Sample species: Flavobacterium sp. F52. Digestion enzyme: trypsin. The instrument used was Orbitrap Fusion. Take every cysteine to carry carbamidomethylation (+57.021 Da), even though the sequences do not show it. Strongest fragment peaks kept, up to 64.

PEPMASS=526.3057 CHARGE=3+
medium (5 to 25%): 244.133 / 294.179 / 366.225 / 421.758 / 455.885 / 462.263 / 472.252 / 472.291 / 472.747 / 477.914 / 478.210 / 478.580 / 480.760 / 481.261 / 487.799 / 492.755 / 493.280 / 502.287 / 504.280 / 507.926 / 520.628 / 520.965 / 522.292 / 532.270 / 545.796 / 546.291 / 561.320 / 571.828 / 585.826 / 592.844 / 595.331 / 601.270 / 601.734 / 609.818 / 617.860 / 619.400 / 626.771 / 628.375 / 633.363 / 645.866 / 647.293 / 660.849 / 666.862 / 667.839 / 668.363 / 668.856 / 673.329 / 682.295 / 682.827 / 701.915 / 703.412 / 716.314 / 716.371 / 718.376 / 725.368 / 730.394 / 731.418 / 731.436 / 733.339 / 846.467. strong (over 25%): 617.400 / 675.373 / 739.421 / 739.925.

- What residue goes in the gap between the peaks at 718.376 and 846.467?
  Measured gap 128.091 versus residue mass 128.095: a match to lysine (K).

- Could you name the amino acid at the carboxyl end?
  Lysine (K)

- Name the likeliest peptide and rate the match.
  VKDLFDKNPLLFK, 99%

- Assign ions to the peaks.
  294.18: y2+, 366.23: y6++, 421.76: y7-NH3++, 480.76: b8++, 481.26: b8++ 13C, 493.28: y12+++, 504.28: int KDLF, 520.63: prec-NH3+++, 520.97: prec-NH3+++ 13C, 561.32: y9++, 585.83: b10++, 617.40: y5+, 617.86: y10++, 633.36: b11-H2O++, 666.86: y11-NH3++, 675.37: y11++, 718.38: b6+, 731.44: y6+, 739.42: y12++, 739.93: y12++ 13C, 846.47: b7+